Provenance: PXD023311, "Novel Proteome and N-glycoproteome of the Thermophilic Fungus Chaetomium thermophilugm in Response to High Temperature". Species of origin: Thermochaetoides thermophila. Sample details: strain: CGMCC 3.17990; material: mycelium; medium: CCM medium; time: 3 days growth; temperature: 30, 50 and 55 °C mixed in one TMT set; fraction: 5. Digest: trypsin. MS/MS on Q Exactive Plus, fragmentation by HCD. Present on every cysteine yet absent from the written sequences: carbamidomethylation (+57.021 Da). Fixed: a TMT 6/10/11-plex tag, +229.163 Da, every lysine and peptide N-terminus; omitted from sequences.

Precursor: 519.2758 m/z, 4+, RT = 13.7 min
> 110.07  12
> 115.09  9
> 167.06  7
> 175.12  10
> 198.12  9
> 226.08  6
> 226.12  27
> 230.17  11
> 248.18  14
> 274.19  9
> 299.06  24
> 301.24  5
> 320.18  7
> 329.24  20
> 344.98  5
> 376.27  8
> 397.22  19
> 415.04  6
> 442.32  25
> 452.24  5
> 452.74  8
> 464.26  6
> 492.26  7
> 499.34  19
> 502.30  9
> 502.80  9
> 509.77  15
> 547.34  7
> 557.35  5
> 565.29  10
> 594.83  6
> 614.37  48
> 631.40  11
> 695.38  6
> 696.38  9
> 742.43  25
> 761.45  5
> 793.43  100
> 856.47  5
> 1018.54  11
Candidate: VIGDQNAEPQPGHVEVR
Match confidence: high
Mods: only the fixed ones
Chemical formula: C86[13C]4H145N26[15N]O29
Calculated mass: 2073.0806 Da
Matched intensity: 75%
Cleavages seen: 13 of 16
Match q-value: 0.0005
Source protein: Putative suppressor of profilin protein (CTHT_0036620, G0S7K3)
Neutral mass: 2073.074 Da
Residues the ladder does not order: A7-E8, P9-Q10, V14-E15
Matched peaks:
* 793.43 = y7
* 614.37 = b4
* 226.12 = internal PQ
* 442.32 = b2
* 742.43 = b5
* 329.24 = b1
* 499.34 = b3
* 397.22 = y7++
* 509.77 = y9++
* 110.07 = immonium H
* 230.17 = cleaved tag
* 1018.54 = y9
* 565.29 = y10-H2O++
* 175.12 = y1
* 274.19 = y2
* 502.30 = y4
* 696.38 = y6
* 198.12 = internal PQ-CO
* 452.74 = y8-NH3++
* 320.18 = y5++
* 856.47 = b6
* 301.24 = a1
* 452.24 = y8-H2O++